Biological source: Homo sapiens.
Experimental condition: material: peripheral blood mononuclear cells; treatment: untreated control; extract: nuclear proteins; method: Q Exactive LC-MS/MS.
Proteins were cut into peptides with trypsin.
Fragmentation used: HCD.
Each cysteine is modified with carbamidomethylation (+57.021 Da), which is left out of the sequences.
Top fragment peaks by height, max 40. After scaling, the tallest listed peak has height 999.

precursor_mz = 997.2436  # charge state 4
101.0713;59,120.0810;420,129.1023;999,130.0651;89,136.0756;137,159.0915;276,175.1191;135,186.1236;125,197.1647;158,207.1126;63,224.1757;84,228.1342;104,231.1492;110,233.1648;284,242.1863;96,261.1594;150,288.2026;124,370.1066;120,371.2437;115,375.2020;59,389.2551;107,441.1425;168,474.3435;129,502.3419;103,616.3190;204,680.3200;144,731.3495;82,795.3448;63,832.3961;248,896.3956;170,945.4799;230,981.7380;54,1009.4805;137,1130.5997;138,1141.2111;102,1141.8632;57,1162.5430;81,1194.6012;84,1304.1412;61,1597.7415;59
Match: KLFIGGLSFETTEESLRNYYEQWGKLTDCVVM(+15.99)R (confidence 0.90)
Mods: oxidation on M32
Elemental formula: C178H273N45O55S2
Calculated mass: 3984.9390 Da
Precursor mass error: +1.6 ppm
Cleavages seen: 9 of 32
Protein's organism: Homo sapiens
Observed mass: 3984.945 Da
Residues whose order the peaks leave open: K1-L2, G5-W23, G24-K25, C29-M32
Explained peaks:
| m/z | ion |
|---|---|
| 101.07 | immonium Q |
| 120.08 | immonium F |
| 136.08 | immonium Y |
| 159.09 | immonium W |
| 175.12 | y1 |
| 186.12 | b3-H2O++ |
| 224.18 | b2-H2O |
| 228.13 | int IGG |
| 242.19 | b2 |
| 371.24 | b3-H2O |
| 375.20 | int FIGG |
| 389.26 | b3 |
| 474.34 | a4 |
| 502.34 | b4 |
| 616.32 | y5-CH4SO |
| 680.32 | y5 |
| 731.35 | y6-CH4SO |
| 795.34 | y6 |
| 832.40 | y7-CH4SO |
| 896.40 | y7 |
| 945.48 | y8-CH4SO |
| 1009.48 | y8 |
| 1130.60 | y10-CH4SO |
| 1194.60 | y10 |